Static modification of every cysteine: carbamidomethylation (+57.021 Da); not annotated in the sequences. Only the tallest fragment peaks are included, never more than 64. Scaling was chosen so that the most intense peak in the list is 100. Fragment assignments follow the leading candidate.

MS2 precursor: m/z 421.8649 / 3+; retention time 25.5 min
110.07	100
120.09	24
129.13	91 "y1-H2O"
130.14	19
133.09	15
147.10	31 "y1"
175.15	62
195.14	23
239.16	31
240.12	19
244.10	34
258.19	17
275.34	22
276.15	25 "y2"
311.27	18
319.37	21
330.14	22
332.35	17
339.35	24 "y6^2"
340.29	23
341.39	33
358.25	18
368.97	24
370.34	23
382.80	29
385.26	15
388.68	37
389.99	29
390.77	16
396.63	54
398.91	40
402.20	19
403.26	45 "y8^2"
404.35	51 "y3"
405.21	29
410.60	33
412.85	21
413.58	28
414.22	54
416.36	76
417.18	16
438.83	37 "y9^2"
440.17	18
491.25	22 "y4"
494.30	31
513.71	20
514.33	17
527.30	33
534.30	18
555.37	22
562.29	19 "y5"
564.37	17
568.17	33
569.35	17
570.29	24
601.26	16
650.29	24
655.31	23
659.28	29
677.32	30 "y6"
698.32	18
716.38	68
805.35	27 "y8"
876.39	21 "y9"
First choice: GSDQAGADASKEK
P(correct): 99%
Precursor mass error: -0.8 ppm
Matched intensity: 22%
Backbone bonds with an ion: 8 of 12
From protein: Band 4.1-like protein 2 (Epb41l2, O70318)
Protein positions: 14-26

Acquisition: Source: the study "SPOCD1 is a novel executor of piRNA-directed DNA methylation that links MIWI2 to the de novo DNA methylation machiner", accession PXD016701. Species sampled: Mus musculus. E16.5 foetal testes (50 per replicate) lysed hypotonically, benzonase-treated, anti-HA magnetic bead IP, Rapigest elution, trypsin digestion, STAGE-tip desalting; nanoLC (50 cm EasySpray) on Orbitrap Fusion Lumos, label-free DDA. Recorded for this sample: material: foetal testis; time: embryonic day 16.5; genotype: Spocd1 HA-tagged (Spocd1HA/+); treatment: benzonase; extract: anti-HA immunoprecipitation. Proteolysis: trypsin. Instrument used: Orbitrap Fusion Lumos. Fragmentation used: HCD. Low-resolution MS/MS; allow 0.5 m/z on fragment masses.